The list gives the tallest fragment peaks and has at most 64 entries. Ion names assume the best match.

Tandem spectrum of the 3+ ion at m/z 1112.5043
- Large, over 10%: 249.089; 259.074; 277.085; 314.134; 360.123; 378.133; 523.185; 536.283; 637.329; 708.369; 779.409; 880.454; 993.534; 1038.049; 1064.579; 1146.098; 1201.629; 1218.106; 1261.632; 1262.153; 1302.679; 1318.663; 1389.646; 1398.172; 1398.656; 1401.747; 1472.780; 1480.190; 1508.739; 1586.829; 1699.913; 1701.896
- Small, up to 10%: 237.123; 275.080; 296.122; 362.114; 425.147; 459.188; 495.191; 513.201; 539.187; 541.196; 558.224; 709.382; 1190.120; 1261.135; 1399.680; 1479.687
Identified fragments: 249.09 [a2+]; 259.07 [b2-H2O+]; 275.08 [int C[+57.0215]N]; 277.09 [b2+]; 314.13 [b3-CH4SO+]; 360.12 [b3-H2O+]; 362.11 [int C[+57.0215]NS]; 378.13 [b3+]; 425.15 [int TYC[+57.0215]]; 513.20 [a4+]; 523.19 [b4-H2O+]; 536.28 [y4+]; 541.20 [b4+]; 637.33 [y5+]; 708.37 [y6+]; 779.41 [y7+]; 880.45 [y8+]; 993.53 [y9+]; 1064.58 [y10+]; 1201.63 [y11+]; 1261.14 [y25++]; 1302.68 [y12+]; 1389.65 [y27-NH3++]; 1398.17 [y27++]; 1401.75 [y13+]; 1472.78 [y14+]; 1479.69 [y28++]; 1480.19 [y28++ isotope]; 1586.83 [y15+]; 1699.91 [y16+]
Proposed sequence: M[+15.9949]ETYC[+57.0215]NSGSTDTSSVINAVTHALTAATPYTR
Confidence in the match: 90%
Competing matches: nothing close
PTMs: oxidation on M1 and carbamidomethylation on C5
Calculated monoisotopic mass: 3334.5082 Da
Precursor mass error: -5.1 ppm
Intensity explained: 81%
Bond coverage: 17 of 30
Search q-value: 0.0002
Species: Mus musculus
Neutral mass: 3334.491 Da
Residues the ladder does not order: M1-E2, C5-N6, S7-V15, P28-R31

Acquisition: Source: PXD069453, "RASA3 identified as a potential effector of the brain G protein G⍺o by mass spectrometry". The analysed material came from Mus musculus. Experimental condition: material: whole brain lysate immunoprecipitate; treatment: anti-Gαo IP, GDP; dose: 100 µM nucleotide; extract: gel plug in-gel tryptic digest. The proteins had been digested by trypsin. Measured on Q Exactive Plus.